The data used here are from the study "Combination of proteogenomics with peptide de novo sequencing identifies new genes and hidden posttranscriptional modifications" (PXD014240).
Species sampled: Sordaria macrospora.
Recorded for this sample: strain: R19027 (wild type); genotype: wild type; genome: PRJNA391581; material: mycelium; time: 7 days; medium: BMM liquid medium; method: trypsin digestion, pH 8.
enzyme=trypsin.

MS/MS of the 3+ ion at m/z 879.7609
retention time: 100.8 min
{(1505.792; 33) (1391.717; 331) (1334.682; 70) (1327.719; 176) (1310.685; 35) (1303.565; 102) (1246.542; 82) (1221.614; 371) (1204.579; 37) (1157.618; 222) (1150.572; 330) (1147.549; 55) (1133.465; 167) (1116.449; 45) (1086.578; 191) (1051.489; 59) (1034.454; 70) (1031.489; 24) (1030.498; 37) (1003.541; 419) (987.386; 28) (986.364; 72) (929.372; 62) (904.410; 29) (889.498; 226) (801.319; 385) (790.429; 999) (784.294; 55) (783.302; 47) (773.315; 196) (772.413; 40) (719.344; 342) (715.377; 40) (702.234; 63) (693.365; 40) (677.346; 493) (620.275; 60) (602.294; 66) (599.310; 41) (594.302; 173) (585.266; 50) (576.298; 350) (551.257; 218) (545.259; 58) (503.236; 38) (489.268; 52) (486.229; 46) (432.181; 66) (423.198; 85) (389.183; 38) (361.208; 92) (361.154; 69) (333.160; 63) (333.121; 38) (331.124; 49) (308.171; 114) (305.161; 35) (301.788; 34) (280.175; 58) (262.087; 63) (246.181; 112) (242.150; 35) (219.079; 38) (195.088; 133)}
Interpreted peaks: 195.088 -> b2, 219.079 -> int. AM[Oxidation], 242.150 -> int. GLA, 246.181 -> y2, 262.087 -> int. M[Oxidation]N, 280.175 -> a3, 308.171 -> b3, 331.124 -> int. SQD, 333.121 -> int. AM[Oxidation]N, 361.154 -> int. M[Oxidation]NV, 361.208 -> y3, 389.183 -> int. GLAM[Oxidation], 423.198 -> b4, 489.268 -> y4, 551.257 -> b5, 576.298 -> y5, 677.346 -> y6, 772.413 -> y7-H2O, 783.302 -> b7-H2O, 784.294 -> b7-NH3, 790.429 -> y7, 801.319 -> b7, 889.498 -> y8, 929.372 -> b8, 1003.541 -> y9, 1031.489 -> b19²⁺, 1086.578 -> y10-CH4SO, 1116.449 -> b10-NH3, 1133.465 -> b10, 1150.572 -> y10, 1157.618 -> y11-CH4SO, 1204.579 -> y11-NH3, 1221.614 -> y11, 1246.542 -> b11, 1303.565 -> b12, 1327.719 -> y13-CH4SO, 1391.717 -> y13
Likeliest peptide: GHIDQC[Trioxidation]VQGFIGLAM[Oxidation]NVLTSQDVK
ID confidence: 90%
Alternative assignments: nothing close
Mods: trioxidation on C6 and oxidation on M15; Molecular formula: C111H181N31O39S2; Calculated mass: 2636.2574 Da; Mass error: +1.3 ppm; Bonds covered: 19 of 23; Source protein: Importin N-terminal domain-containing protein (SMACR_05388, A0A8S8ZIZ8); Position in protein: 777-800; Protein's organism: Sordaria macrospora; Measured neutral mass: 2636.261 Da; Order taken from the database: G1-H2, C6-V7, G9-F10, V23-K24